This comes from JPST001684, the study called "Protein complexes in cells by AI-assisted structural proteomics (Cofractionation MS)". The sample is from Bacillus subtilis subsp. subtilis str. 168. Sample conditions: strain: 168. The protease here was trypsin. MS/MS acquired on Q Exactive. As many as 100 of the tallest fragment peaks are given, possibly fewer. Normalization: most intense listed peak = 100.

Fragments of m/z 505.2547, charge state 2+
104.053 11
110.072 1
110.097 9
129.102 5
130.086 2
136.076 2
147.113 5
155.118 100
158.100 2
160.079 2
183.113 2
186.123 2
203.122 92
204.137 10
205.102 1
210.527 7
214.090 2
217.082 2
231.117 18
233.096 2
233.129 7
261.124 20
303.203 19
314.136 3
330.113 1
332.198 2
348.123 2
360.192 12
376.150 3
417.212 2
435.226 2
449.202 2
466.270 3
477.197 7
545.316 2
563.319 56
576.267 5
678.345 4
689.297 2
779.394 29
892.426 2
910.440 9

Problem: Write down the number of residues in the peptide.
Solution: It contains 9 residues.

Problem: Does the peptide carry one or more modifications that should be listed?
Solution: No, nothing to report.

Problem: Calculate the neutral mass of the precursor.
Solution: That works out to 1008.495 Da: (m/z − 1.00728) × 2.

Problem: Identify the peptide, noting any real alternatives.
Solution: VMTDPYVGK (near certain, 99%)

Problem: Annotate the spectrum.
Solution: y1 +K at 147.113, y2 +G at 204.137, y3 +V at 303.203, y4 +Y at 466.270, y5 +P at 563.319, y6 +D at 678.345, y7 +T at 779.394, y8 +M at 910.440, b2 +VM at 231.117, y1-H2O at 129.102, y1-NH3 at 130.086, y2-H2O at 186.123, y8-H2O at 892.426, b6-H2O at 689.297, a2 at 203.122, internal-MT-CO at 205.102, internal-TD at 217.082, internal-MT at 233.096, internal-PY-CO at 233.129, internal-PY at 261.124, internal-TDP at 314.136, internal-MTD-H2O at 330.113, internal-MTD at 348.123, internal-PYV at 360.192, internal-DPY at 376.150, internal-PYVG at 417.212, internal-TDPY at 477.197, M immonium at 104.053, Y immonium at 136.076